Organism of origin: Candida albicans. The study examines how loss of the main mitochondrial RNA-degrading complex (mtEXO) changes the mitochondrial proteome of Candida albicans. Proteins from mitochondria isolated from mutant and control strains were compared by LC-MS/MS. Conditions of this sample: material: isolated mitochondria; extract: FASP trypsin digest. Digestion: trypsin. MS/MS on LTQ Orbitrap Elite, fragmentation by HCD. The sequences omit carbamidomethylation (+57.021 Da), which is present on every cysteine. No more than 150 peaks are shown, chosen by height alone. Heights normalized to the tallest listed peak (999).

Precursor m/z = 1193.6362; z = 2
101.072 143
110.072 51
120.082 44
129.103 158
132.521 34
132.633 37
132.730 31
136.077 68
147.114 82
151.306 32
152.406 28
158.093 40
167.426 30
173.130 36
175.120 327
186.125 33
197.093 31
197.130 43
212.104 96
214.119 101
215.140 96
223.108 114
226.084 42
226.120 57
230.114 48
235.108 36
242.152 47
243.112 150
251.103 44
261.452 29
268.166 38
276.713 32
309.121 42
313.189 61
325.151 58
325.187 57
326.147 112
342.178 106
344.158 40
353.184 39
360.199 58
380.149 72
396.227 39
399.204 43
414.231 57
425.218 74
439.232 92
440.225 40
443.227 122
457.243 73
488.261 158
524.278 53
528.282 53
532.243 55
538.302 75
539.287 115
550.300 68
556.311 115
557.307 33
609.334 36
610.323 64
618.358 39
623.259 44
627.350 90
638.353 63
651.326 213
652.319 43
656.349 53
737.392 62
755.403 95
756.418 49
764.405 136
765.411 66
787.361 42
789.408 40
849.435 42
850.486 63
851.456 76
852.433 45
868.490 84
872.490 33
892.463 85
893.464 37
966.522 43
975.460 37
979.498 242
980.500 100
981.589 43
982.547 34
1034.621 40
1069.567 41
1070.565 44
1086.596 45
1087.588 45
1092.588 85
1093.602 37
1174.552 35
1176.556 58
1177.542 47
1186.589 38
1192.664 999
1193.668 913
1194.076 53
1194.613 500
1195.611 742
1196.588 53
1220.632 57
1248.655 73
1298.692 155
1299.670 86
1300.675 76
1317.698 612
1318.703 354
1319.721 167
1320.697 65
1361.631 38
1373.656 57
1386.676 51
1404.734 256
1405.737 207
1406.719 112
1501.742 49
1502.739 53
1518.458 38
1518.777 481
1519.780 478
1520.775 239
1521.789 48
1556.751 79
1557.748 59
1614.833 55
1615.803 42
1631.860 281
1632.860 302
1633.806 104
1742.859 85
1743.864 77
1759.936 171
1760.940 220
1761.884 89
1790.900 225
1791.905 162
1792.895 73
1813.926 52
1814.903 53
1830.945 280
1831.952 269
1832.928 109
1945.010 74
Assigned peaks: 175.120 [y1+] | 360.199 [y3+] | 488.261 [y4+] | 651.326 [y5+] | 764.405 [y6+] | 892.463 [y7+] | 979.498 [y8+] | 1092.588 [y9+] | 1220.632 [y10+] | 1317.698 [y11+] | 1404.734 [y12+] | 1518.777 [y13+] | 1631.860 [y14+] | 1759.936 [y15+] | 1830.945 [y16+] | 214.119 [b2+] | 342.178 [b3+] | 443.227 [b4+] | 556.311 [b5+] | 627.350 [b6+] | 755.403 [b7+] | 868.490 [b8+] | 982.547 [b9+] | 1069.567 [b10+] | 158.093 [y1-NH3+] | 1299.670 [y11-H2O+] | 1501.742 [y13-NH3+] | 1614.833 [y14-NH3+] | 1742.859 [y15-NH3+] | 1813.926 [y16-NH3+] | 197.093 [b2-NH3+] | 325.151 [b3-NH3+] | 425.218 [b4-H2O+] | 538.302 [b5-H2O+] | 539.287 [b5-NH3+] | 609.334 [b6-H2O+] | 610.323 [b6-NH3+] | 737.392 [b7-H2O+] | 850.486 [b8-H2O+] | 851.456 [b8-NH3+] | 186.125 [a2+] | 197.130 [int. TL-H2O] | 212.104 [int. QT-H2O] | 215.140 [int. TL] | 226.120 [int. PQ] | 230.114 [int. QT] | 242.152 [int. QI] | 243.112 [int. NQ] | 313.189 [int. LAQ] | 326.147 [int. NQT-H2O] | 344.158 [int. NQT] | 457.243 [int. NQTL] | 101.072 [immonium Q] | 136.077 [immonium Y] | 765.411 [y6+ M+1] | 893.464 [y7+ M+1] | 980.500 [y8+ M+1] | 1070.565 [b10+ M+1] | 1300.675 [y11-H2O+ M+1] | 1318.703 [y11+ M+1] | 1405.737 [y12+ M+1] | 1502.739 [y13-NH3+ M+1] | 1519.780 [y13+ M+1] | 1520.775 [y13+ M+2] | 1521.789 [y13+ M+3] | 1632.860 [y14+ M+1] | 1743.864 [y15-NH3+ M+1] | 1760.940 [y15+ M+1] | 1831.952 [y16+ M+1]
Best match: VNQTLAQINSPQLSQLYQNAR
Confidence in the match: secure
Modifications: none
Calculated mass: 2385.2401 Da
Backbone bonds with an ion: 18 of 20
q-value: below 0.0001
Residues whose order the peaks leave open: V1-N2, N19-A20